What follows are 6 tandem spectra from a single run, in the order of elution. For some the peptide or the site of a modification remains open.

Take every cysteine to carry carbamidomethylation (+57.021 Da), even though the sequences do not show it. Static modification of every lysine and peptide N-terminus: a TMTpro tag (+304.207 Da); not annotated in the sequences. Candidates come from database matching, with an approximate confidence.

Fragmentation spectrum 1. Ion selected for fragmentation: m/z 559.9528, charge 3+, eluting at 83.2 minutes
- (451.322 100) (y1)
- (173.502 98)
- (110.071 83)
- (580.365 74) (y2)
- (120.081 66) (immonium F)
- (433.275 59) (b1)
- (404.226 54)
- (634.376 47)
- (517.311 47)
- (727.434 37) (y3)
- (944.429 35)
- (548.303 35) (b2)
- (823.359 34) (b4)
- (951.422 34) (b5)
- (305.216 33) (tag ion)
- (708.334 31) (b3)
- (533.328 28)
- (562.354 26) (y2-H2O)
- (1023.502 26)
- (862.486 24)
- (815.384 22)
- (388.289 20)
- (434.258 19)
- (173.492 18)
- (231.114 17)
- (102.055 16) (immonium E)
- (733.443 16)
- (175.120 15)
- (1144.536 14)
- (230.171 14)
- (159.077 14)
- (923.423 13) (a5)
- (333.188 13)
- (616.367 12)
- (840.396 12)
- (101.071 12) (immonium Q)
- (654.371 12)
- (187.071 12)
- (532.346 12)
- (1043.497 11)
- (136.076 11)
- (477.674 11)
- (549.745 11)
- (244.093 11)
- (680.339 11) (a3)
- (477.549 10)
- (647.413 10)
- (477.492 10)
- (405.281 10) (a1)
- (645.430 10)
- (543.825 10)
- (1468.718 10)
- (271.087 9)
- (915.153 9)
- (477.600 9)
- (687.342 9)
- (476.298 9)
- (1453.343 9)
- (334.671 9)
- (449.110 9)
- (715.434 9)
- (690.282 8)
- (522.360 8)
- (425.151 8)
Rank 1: QN[+0.9840]CDQFEK (confidence 80%); alternatively Q[+0.9840]NCDQFEK (confidence 20%)
From protein: Albumin (ALB, P02769)

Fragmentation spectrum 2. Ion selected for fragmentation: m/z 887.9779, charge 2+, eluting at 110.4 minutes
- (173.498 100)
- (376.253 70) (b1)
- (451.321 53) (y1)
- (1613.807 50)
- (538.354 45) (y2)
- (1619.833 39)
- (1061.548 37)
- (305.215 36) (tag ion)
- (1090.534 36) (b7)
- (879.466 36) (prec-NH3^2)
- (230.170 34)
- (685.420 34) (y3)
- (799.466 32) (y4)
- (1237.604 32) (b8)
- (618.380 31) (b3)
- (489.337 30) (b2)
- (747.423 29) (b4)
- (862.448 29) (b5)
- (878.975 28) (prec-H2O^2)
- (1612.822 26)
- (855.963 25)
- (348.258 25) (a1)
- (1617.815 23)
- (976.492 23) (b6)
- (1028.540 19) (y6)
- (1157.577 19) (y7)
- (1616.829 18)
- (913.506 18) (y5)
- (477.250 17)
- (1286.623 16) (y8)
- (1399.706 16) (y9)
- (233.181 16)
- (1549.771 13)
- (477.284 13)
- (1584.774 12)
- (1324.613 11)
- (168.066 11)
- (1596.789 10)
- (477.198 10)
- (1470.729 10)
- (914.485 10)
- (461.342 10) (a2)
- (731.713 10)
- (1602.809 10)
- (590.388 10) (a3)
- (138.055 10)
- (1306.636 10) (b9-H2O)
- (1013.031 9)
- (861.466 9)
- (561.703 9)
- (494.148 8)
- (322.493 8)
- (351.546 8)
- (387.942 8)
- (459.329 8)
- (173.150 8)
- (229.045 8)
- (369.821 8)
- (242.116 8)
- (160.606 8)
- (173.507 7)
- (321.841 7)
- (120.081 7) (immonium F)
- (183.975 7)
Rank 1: AIEEN[+0.9840]NNFSK (confidence 70%); alternatively AIEENN[+0.9840]NFSK (confidence 25%)

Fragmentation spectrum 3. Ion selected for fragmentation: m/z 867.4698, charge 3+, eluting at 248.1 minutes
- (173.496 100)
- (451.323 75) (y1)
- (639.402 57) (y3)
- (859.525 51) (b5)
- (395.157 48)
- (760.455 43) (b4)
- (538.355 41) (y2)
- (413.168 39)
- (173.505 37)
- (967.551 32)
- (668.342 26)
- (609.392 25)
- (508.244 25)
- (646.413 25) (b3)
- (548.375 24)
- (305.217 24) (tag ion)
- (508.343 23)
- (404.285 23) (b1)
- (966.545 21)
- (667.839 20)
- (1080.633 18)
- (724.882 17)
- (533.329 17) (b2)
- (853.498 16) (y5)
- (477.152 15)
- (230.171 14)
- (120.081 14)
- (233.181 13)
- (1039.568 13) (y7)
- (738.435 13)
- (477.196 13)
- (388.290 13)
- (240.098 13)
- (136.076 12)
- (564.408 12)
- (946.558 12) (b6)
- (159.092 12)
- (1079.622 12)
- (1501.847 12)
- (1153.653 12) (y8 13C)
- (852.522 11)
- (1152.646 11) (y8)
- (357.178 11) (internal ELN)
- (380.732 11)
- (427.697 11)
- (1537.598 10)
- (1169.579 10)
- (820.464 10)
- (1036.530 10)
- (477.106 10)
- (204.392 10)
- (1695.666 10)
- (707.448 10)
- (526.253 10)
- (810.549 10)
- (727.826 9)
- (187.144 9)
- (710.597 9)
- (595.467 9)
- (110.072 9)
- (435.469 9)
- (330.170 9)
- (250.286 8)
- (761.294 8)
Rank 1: VELNVSCNNLLDADVTSK with an M+1 precursor (confidence 95%)
From protein: Copine-3 (Cpne3, Q8BT60)

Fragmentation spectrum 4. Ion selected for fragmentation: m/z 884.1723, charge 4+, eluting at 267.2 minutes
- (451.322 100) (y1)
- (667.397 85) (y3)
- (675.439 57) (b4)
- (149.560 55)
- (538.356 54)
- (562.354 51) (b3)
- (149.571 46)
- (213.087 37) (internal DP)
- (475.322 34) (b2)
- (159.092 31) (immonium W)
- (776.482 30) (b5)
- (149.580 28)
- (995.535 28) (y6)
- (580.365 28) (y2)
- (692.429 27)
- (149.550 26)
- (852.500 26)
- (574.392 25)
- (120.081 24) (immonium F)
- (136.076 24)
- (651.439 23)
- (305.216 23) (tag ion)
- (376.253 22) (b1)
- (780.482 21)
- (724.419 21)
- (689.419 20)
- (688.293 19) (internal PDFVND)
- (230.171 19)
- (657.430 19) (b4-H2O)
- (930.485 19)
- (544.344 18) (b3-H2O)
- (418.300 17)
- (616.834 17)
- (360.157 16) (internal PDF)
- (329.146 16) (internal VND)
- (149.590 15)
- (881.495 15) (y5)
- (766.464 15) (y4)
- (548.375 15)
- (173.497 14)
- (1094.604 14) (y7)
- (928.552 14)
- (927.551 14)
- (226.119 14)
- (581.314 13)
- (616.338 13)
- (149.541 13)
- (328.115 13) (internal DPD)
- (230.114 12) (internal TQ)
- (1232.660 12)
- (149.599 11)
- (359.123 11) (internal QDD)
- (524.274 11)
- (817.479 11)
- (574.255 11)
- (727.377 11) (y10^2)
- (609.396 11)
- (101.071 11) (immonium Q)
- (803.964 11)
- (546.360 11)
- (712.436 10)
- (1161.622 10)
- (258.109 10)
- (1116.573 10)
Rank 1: AVSITQDDGGADDWETDPDFVNDVSEK (confidence 99%)
Error: -0.4 ppm | From protein: Src substrate cortactin (Cttn, Q60598) | Specificity: one end was not made by the enzyme

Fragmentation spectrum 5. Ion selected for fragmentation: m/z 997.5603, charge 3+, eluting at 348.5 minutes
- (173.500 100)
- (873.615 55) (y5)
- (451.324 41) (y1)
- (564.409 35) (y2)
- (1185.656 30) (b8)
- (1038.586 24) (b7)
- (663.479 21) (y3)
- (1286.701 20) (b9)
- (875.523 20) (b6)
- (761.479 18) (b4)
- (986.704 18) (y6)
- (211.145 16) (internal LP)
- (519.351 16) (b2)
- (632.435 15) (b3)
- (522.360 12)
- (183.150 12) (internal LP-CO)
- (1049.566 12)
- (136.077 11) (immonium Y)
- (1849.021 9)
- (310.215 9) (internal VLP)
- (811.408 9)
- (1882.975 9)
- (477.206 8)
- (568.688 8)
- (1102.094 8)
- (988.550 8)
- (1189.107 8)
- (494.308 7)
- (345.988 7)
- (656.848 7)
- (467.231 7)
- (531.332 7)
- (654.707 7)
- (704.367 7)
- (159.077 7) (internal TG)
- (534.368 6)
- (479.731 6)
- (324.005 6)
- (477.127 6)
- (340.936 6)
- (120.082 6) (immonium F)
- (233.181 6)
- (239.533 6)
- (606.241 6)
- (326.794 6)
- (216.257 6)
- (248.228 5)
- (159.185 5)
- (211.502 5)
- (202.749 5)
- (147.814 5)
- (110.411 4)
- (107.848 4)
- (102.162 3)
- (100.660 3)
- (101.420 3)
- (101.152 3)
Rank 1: TLLEGGYFTGN[+0.9840]GDSSTVLPLVLK (confidence 80%); alternatively TLLEGGYFTGNGDSSTVLPLVLK with an M+1 precursor (confidence 10%)
From protein: DNA mismatch repair protein Msh6 (Msh6, P54276)

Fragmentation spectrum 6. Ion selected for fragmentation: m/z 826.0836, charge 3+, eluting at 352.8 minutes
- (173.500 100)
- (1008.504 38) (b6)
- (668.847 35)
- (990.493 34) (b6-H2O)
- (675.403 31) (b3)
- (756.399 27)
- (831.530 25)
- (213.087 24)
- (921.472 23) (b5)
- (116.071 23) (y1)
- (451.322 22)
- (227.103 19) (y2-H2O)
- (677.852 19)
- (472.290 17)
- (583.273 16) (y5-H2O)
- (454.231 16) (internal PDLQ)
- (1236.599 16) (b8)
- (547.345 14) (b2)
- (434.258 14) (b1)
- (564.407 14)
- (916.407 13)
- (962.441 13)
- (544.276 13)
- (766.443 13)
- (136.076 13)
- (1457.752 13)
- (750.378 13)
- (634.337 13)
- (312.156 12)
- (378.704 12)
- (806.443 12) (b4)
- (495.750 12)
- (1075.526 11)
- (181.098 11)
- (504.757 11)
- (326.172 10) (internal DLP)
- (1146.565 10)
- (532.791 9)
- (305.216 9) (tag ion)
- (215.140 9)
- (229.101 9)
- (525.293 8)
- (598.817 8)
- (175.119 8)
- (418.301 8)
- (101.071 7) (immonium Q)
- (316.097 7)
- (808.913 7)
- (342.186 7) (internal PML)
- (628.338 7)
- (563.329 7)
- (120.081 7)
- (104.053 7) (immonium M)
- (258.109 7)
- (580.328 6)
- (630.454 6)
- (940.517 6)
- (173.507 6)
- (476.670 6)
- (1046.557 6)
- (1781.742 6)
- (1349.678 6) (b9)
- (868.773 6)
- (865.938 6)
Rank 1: EIQMDSPMLLSDLPDLQEP with an M+1 precursor (confidence 99%)
From protein: Mitogen-activated protein kinase 7 (Mapk7, Q9WVS8)

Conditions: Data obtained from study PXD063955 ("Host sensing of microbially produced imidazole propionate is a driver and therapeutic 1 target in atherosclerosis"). Taxon: Mus musculus. Digestion protease: trypsin. The instrument in this experiment was Orbitrap Fusion; ions were fragmented by HCD.